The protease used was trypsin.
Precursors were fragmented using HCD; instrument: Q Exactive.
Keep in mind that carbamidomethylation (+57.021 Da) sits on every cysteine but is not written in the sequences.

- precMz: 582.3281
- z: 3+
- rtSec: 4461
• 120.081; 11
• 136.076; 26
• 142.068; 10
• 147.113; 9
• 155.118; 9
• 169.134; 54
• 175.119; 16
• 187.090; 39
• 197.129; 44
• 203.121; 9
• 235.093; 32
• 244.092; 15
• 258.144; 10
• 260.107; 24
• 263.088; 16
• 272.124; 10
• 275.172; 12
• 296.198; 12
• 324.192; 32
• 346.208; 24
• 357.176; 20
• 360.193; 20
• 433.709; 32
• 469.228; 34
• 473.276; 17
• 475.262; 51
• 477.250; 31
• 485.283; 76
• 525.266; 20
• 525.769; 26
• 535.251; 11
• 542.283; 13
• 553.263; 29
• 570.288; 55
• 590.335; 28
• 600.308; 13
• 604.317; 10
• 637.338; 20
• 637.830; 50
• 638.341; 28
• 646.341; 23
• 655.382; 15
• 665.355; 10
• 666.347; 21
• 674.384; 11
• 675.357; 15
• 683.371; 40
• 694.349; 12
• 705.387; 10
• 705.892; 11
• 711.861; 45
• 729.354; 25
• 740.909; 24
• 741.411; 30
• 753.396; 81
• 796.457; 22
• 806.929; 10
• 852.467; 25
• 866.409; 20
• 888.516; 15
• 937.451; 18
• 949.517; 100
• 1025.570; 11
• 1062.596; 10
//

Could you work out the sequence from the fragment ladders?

From precursor m/z 582.3281 and charge 3+, the neutral mass comes to 1743.962 Da.

The y series goes from the C-terminus, and its starting value is water plus a proton (19.018):
y1 147.113: +128.095 = K
y2 275.172: +128.059 = Q
y3 346.208: +71.036 = A
y4 477.250: +131.042 = M
y5 590.335: +113.085 = L/I
y6 753.396: +163.061 = Y
y7 852.467: +99.071 = V
y8 949.517: +97.050 = P
y9 1062.596: +113.079 = L/I
The whole peptide (MH+) lies 682.37 above the last y ion, matching a gap (residues unknown)

b fragments, read from the N-terminus, starting with one proton (1.007):
b? 570.288: +569.281 = a gap (residues unknown)
b? 683.371: +113.083 = L/I
b? 796.457: +113.086 = L/I

Putting the steps together: <gap 569.281>LLPVYLMAQK. This is not a full sequence. I and L are not distinguished.

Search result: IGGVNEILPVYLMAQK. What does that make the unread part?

569.281 Da is IGGVNE, whose residues add up to 569.281.
Its calculated mass is 1743.959 Da, and the precursor gives 1743.962.

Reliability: near certain, 99%
Peak assignments: [(147.113, "y1"), (275.172, "y2"), (346.208, "y3"), (477.250, "y4"), (590.335, "y5"), (753.396, "y6"), (852.467, "y7"), (949.517, "y8"), (475.262, "y8++"), (1062.596, "y9"), (570.288, "b6"), (683.371, "b7"), (796.457, "b8"), (258.144, "y2-NH3"), (553.263, "b6-NH3"), (665.355, "b7-H2O"), (666.347, "b7-NH3"), (655.382, "a7"), (357.176, "int. NEI"), (360.193, "int. PVY"), (473.276, "int. LPVY"), (604.317, "int. PVYLM"), (675.357, "int. PVYLMA"), (136.076, "imm Y")]